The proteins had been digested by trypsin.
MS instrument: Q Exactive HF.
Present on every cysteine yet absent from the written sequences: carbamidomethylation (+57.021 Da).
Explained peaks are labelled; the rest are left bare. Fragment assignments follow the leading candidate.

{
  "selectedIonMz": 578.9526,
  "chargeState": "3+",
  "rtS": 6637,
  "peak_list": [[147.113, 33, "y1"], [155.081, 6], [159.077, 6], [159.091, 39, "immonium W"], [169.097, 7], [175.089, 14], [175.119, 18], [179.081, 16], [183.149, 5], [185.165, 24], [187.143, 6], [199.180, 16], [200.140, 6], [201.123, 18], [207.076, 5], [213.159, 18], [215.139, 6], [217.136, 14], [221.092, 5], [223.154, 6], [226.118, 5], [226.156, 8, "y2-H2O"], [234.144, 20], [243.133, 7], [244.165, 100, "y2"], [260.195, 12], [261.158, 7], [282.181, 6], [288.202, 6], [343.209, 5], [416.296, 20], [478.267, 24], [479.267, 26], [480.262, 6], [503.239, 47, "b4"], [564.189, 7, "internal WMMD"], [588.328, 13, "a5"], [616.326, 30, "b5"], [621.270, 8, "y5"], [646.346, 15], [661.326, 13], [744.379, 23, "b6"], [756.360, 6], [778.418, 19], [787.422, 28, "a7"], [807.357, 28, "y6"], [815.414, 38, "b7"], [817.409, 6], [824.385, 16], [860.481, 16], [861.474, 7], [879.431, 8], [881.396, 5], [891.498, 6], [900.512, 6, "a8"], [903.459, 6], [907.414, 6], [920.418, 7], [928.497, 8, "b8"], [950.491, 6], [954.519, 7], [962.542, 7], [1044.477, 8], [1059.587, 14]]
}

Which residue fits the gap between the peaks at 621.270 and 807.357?
That is a gap of 186.087, so it matches tryptophan (W) (residue mass 186.079).

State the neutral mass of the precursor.
Multiplying (m/z − 1.00728) by 3 gives a neutral mass of 1733.836 Da.

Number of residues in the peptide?
14 residues long.

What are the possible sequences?
RMNTLQAIWMMDPK
Probability correct: 0.99